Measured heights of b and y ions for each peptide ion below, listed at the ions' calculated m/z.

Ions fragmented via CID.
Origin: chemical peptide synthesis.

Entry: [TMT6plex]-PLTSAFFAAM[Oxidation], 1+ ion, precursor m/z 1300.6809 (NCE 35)
440.307 : 240 = b2+
455.196 : 20 = y4+
541.355 : 260 = b3+
602.264 : 20 = y5+
628.387 : 320 = b4+
699.424 : 699 = b5+
760.333 : 20 = y7+
846.492 : 999 = b6+
861.381 : 20 = y8+
993.561 : 809 = b7+
1064.598 : 749 = b8+
1135.635 : 460 = b9+

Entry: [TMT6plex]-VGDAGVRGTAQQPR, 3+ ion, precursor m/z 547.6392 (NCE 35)
272.172 : 10 = y2+
442.761 : 20 = b7++
501.287 : 430 = b3+
528.289 : 30 = y4+
557.314 : 10 = b10++
570.815 : 999 = y11++
572.324 : 200 = b4+
599.326 : 10 = y5+
621.344 : 30 = b11++
629.346 : 20 = b5+
656.839 : 20 = y13++
685.373 : 80 = b12++
700.374 : 10 = y6+
733.899 : 10 = b13++
757.395 : 30 = y7+

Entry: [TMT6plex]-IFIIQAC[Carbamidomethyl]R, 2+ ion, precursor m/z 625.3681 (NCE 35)
335.150 : 50 = y2+
343.254 : 529 = b1+
406.187 : 40 = y3+
490.323 : 260 = b2+
534.245 : 120 = y4+
603.407 : 490 = b3+
647.329 : 210 = y5+
716.491 : 290 = b4+
760.413 : 230 = y6+
844.549 : 240 = b5+
907.482 : 999 = y7+
915.586 : 220 = b6+
1075.617 : 170 = b7+

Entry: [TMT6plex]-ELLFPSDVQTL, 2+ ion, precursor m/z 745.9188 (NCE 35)
233.150 : 45 = y2+
359.213 : 22 = b1+
361.208 : 101 = y3+
460.277 : 22 = y4+
472.297 : 34 = b2+
575.304 : 22 = y5+
585.381 : 370 = b3+
662.336 : 22 = y6+
732.449 : 999 = b4+
759.388 : 887 = y7+
829.502 : 11 = b5+
906.457 : 281 = y8+
916.534 : 45 = b6+
1019.541 : 22 = y9+
1031.561 : 101 = b7+
1130.630 : 337 = b8+
1132.625 : 22 = y10+
1258.688 : 213 = b9+

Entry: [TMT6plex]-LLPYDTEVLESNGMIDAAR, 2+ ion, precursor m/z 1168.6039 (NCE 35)
343.254 : 110 = b1+
432.220 : 40 = y4+
456.338 : 729 = b2+
467.724 : 10 = y9++
532.245 : 130 = y10++
638.322 : 50 = y12++
702.843 : 50 = y13++
716.454 : 40 = b4+
733.366 : 160 = y7+
753.367 : 20 = y14++
831.481 : 699 = b5+
847.409 : 140 = y8+
932.529 : 80 = b6+
934.441 : 440 = y9+
940.938 : 170 = y17++
997.480 : 70 = y18++
1061.572 : 380 = b7+
1063.484 : 280 = y10+
1176.568 : 250 = y11+
1273.724 : 170 = b9+
1275.636 : 220 = y12+
1402.767 : 210 = b10+
1404.679 : 130 = y13+
1489.799 : 70 = b11+
1505.726 : 999 = y14+
1603.842 : 30 = b12+
1620.753 : 80 = y15+
1660.863 : 40 = b13+
1783.817 : 30 = y16+
1791.904 : 90 = b14+
1880.870 : 649 = y17+
1993.953 : 150 = y18+

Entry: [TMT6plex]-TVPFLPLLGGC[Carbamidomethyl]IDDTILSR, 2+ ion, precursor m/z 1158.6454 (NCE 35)
331.218 : 60 = b1+
375.235 : 10 = y3+
430.286 : 350 = b2+
488.319 : 10 = y4+
527.339 : 20 = b3+
589.367 : 290 = y5+
674.407 : 270 = b4+
704.394 : 240 = y6+
765.403 : 60 = y14++
787.492 : 470 = b5+
819.421 : 40 = y7+
821.945 : 10 = y15++
884.544 : 10 = b6+
932.505 : 20 = y8+
944.006 : 50 = y17++
993.540 : 40 = y18++
997.628 : 70 = b7+
1092.535 : 40 = y9+
1110.712 : 140 = b8+
1149.557 : 30 = y10+
1167.734 : 20 = b9+
1206.578 : 270 = y11+
1224.755 : 20 = b10+
1319.662 : 100 = y12+
1384.786 : 20 = b11+
1432.746 : 30 = y13+
1497.870 : 20 = b12+
1529.799 : 999 = y14+
1612.897 : 170 = b13+
1642.883 : 120 = y15+
1727.924 : 170 = b14+
1789.952 : 30 = y16+
1828.972 : 10 = b15+
1887.004 : 849 = y17+
1942.056 : 10 = b16+
1986.073 : 50 = y18+

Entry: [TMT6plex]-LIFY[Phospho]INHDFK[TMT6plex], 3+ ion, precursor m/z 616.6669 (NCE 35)
188.642 : 20 = y1++
262.176 : 10 = y2++
343.254 : 160 = b1+
376.276 : 949 = y1+
388.219 : 300 = y4++
445.240 : 100 = y5++
456.338 : 120 = b2+
501.782 : 30 = y6++
523.344 : 999 = y2+
603.407 : 210 = b3+
605.815 : 500 = b7++
623.297 : 60 = y7++
638.371 : 619 = y3+
663.328 : 959 = b8++
696.831 : 120 = y8++
736.862 : 170 = b9++
753.373 : 130 = y9++
775.430 : 190 = y4+
846.436 : 300 = b4+
889.473 : 180 = y5+
959.520 : 150 = b5+
1002.557 : 70 = y6+
1073.563 : 360 = b6+

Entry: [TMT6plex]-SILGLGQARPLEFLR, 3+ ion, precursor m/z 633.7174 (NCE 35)
288.203 : 20 = y2+
317.202 : 70 = b1+
387.729 : 30 = y6++
430.286 : 90 = b2+
435.271 : 260 = y3+
501.298 : 20 = y8++
543.370 : 120 = b3+
563.351 : 270 = b9++
564.314 : 80 = y4+
565.327 : 30 = y9++
593.838 : 30 = y10++
600.392 : 290 = b4+
611.877 : 20 = b10++
650.380 : 20 = y11++
668.419 : 60 = b11++
677.398 : 40 = y5+
678.891 : 120 = y12++
713.476 : 170 = b5+
732.940 : 999 = b12++
735.433 : 170 = y13++
770.497 : 80 = b6+
774.451 : 470 = y6+
791.975 : 220 = y14++
806.475 : 669 = b13++
863.017 : 569 = b14++
898.556 : 60 = b7+
969.593 : 40 = b8+

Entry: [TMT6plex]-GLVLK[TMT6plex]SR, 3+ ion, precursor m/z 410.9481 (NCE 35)
131.579 : 100 = y2++
175.119 : 210 = y1+
262.151 : 40 = y2+
287.192 : 30 = b1+
310.208 : 30 = y3++
366.750 : 130 = y4++
400.276 : 250 = b2+
416.284 : 50 = y5++
472.826 : 90 = y6++
485.347 : 999 = b5++
499.344 : 300 = b3+
528.863 : 729 = b6++
612.428 : 40 = b4+
619.409 : 20 = y3+
732.493 : 10 = y4+

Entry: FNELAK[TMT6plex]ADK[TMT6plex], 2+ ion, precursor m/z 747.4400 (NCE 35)
262.119 : 40 = b2+
376.276 : 939 = y1+
391.161 : 50 = b3+
460.302 : 120 = y4++
491.303 : 140 = y2+
495.821 : 140 = y5++
502.292 : 10 = b7++
504.245 : 30 = b4+
552.363 : 270 = y6++
559.806 : 20 = b8++
562.340 : 270 = y3+
575.282 : 40 = b5+
616.884 : 180 = y7++
673.906 : 130 = y8++
919.598 : 160 = y4+
932.540 : 200 = b6+
990.635 : 130 = y5+
1003.577 : 110 = b7+
1103.719 : 30 = y6+
1118.604 : 999 = b8+
1232.761 : 20 = y7+

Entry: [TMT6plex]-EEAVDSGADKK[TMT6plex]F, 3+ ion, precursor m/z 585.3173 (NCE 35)
326.223 : 243 = y3++
359.213 : 38 = b1+
383.737 : 115 = y4++
419.255 : 90 = y5++
447.766 : 103 = y6++
488.255 : 103 = b2+
491.282 : 999 = y7++
523.344 : 589 = y2+
548.795 : 51 = y8++
559.292 : 269 = b3+
598.330 : 13 = y9++
616.304 : 26 = b10++
633.848 : 51 = y10++
651.439 : 141 = y3+
658.361 : 205 = b4+
698.370 : 51 = y11++
766.466 : 167 = y4+
773.388 : 910 = b5+
794.933 : 51 = b11++
837.503 : 26 = y5+
860.420 : 64 = b6+
894.525 : 38 = y6+
917.441 : 115 = b7+
981.557 : 26 = y7+
988.478 : 115 = b8+
1096.584 : 13 = y8+
1103.505 : 205 = b9+

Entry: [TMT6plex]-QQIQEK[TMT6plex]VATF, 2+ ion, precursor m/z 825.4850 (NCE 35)
358.229 : 150 = b1+
486.287 : 210 = b2+
599.371 : 150 = b3+
607.369 : 519 = b6++
656.903 : 879 = b7++
692.422 : 999 = b8++
727.430 : 120 = b4+
742.945 : 939 = b9++
794.497 : 320 = y5+
856.473 : 240 = b5+
923.540 : 100 = y6+
1051.599 : 200 = y7+
1164.683 : 140 = y8+
1213.730 : 20 = b6+
1292.741 : 140 = y9+
1312.799 : 10 = b7+